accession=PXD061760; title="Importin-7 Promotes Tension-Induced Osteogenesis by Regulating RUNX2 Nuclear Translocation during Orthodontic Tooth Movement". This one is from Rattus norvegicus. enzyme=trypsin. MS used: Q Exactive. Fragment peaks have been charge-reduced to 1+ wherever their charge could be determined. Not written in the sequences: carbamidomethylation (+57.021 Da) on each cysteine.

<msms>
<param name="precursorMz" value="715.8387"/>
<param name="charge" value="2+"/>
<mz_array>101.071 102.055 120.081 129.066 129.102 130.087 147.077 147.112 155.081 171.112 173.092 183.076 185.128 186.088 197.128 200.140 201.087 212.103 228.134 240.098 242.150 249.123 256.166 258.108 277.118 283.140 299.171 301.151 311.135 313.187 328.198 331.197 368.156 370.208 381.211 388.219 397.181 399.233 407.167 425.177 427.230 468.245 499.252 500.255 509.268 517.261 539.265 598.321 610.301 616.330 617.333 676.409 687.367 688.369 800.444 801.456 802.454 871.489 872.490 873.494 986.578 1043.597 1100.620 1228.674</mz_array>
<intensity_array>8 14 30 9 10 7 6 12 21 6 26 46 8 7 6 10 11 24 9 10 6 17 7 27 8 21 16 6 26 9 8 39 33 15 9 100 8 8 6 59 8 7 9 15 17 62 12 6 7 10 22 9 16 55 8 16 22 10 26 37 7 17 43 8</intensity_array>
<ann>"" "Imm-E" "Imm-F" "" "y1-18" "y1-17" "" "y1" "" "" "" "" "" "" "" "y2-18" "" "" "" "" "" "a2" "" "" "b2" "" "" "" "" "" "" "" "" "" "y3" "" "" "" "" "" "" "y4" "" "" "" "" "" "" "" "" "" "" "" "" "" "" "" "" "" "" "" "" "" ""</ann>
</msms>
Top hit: FETDEVELSYAK
Est. probability: 60%
Could also be: anything else [40%]